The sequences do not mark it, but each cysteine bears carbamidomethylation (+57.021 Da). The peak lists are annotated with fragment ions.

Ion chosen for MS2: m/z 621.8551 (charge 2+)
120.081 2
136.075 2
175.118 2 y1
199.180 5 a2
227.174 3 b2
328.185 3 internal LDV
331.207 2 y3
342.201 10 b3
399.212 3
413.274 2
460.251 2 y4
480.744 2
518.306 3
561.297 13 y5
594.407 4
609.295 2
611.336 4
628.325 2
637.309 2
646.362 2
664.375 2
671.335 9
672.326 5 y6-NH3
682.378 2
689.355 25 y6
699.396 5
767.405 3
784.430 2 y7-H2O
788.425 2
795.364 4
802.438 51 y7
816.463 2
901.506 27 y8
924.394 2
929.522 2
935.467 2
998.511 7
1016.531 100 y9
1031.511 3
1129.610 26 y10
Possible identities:
1. ILDVLQTEVGR (confidence 0.99)
Mods: none | Formula: C54H95N15O18 | Precursor error: -1.9 ppm | Bond coverage: 9 of 10 | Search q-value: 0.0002 | Source protein: Sulfate-binding protein (PPAR00522_LOCUS17177, A0A7S0VE21) | Position in protein: 403-413 | Observed mass: 1241.696 Da

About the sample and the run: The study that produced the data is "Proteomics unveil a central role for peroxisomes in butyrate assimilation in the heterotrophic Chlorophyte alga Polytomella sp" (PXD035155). The sample under study is from Polytomella sp. SAG 198.80. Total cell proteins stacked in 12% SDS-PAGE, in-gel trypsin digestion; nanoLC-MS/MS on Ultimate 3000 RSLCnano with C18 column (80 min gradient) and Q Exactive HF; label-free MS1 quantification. The sample: strain: SAG 198.80; material: cells; medium: HBP medium with butyrate (1 gC/L); time: exponential growth phase. Proteolysis: trypsin. Acquired on Q Exactive HF.